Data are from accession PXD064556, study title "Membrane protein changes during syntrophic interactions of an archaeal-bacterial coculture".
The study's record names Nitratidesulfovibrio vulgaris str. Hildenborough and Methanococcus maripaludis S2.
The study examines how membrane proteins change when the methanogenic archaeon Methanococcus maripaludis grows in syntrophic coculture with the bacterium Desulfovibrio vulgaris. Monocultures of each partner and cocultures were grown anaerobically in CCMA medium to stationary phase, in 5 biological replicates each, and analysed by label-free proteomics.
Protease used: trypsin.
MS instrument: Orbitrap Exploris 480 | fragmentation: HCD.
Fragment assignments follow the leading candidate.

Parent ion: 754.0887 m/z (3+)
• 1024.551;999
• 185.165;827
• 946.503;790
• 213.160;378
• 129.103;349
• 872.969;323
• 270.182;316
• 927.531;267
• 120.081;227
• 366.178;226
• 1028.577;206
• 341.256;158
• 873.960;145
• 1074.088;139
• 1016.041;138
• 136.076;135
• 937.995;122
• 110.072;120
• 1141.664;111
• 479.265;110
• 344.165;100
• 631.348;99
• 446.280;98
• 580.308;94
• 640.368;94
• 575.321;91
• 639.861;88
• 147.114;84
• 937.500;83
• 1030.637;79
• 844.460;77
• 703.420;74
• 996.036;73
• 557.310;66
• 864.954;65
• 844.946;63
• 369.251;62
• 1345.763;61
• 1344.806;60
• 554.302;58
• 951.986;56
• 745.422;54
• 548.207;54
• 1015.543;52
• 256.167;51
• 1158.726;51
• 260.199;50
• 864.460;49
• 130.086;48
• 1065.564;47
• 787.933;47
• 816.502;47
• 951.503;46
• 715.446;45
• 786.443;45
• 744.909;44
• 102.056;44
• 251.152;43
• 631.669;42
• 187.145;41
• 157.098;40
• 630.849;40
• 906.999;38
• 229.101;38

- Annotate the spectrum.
  147.114 -> y(1) | 260.199 -> y(2) | 446.280 -> y(3) | 575.321 -> y(4) | 703.420 -> y(5) | 816.502 -> y(6) | 1030.637 -> y(8) | 1158.726 -> y(9) | 1344.806 -> y(11) | 844.460 -> y(14)²⁺ | 872.969 -> y(15)²⁺ | 946.503 -> y(16)²⁺ | 996.036 -> y(17)²⁺ | 1024.551 -> y(18)²⁺ | 1074.088 -> y(19)²⁺ | 213.160 -> b(2) | 270.182 -> b(3) | 369.251 -> b(4) | 129.103 -> y(1)-H2O | 130.086 -> y(1)-NH3 | 557.310 -> y(4)-H2O | 864.460 -> y(15)-NH3²⁺ | 937.500 -> y(16)-H2O²⁺ | 937.995 -> y(16)-NH3²⁺ | 1015.543 -> y(18)-H2O²⁺ | 1016.041 -> y(18)-NH3²⁺ | 1065.564 -> y(19)-NH3²⁺ | 185.165 -> a(2) | 341.256 -> a(4) | 157.098 -> int(VG) | 256.167 -> int(VGV) | 102.056 -> imm E | 120.081 -> imm F

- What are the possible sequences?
  IVGVFGNNDGEKTLLKEWLK
Conf.: 99%

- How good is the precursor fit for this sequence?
  Referenced to the computed m/z of 754.0827, the error is +7.9 ppm.

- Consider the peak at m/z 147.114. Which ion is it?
  m/z 147.114 corresponds to y(1), i.e. the last residue (K), charge 1+.

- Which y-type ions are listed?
  y1, y2, y3, y4, y5, y6, y8, y9, y11, y14, y15, y16, y17, y18 and y19.